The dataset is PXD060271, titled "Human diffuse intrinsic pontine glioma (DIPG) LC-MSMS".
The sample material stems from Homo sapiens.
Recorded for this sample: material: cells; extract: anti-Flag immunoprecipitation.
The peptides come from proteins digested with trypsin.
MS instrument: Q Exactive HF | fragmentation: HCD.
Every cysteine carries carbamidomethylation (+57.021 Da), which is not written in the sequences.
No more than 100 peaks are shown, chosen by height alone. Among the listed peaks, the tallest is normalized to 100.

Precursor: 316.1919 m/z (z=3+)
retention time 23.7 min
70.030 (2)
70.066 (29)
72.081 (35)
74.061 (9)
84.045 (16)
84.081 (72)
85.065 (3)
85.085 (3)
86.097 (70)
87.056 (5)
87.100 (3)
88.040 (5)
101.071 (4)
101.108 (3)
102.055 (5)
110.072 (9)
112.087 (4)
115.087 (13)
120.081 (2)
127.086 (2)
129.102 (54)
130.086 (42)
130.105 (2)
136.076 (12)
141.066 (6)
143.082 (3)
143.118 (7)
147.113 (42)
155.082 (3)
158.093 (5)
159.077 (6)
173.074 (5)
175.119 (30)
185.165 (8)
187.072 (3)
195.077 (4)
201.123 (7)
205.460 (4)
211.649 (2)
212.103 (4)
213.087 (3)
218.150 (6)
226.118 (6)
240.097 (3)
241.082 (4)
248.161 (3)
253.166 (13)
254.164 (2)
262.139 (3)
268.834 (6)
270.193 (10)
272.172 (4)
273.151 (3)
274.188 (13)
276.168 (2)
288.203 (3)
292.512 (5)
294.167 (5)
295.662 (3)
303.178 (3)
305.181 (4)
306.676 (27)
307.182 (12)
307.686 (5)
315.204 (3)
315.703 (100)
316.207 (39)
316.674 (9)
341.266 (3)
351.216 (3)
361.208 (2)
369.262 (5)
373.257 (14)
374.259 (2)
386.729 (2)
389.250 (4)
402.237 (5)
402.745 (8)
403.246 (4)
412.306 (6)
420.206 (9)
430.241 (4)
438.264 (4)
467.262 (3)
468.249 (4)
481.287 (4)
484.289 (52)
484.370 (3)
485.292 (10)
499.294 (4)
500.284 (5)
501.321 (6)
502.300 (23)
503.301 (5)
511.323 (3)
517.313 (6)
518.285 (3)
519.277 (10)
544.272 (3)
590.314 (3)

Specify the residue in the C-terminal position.
It is lysine (K).

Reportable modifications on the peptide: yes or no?
No, there is none to report.

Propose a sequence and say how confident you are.
* AAHRPGPLK 99%

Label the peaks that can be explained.
y1 at 147.113, y1++ at 74.061, y5 at 511.323, y7++ at 402.745, y7+++ at 268.834, y8++ at 438.264, y8+++ at 292.512, b2 at 143.082, b6 at 590.314, b6++ at 295.662, y1-H2O at 129.102, y1-NH3 at 130.086, a2 at 115.087, imm P at 70.066, imm K-NH3 at 84.081, imm L/I at 86.097, imm K at 101.108, imm H at 110.072, imm R-NH3 at 112.087, imm K-NH3 M+1 at 85.085, imm L/I M+1 at 87.100, y1-H2O M+1 at 130.105, y7++ M+1 at 403.246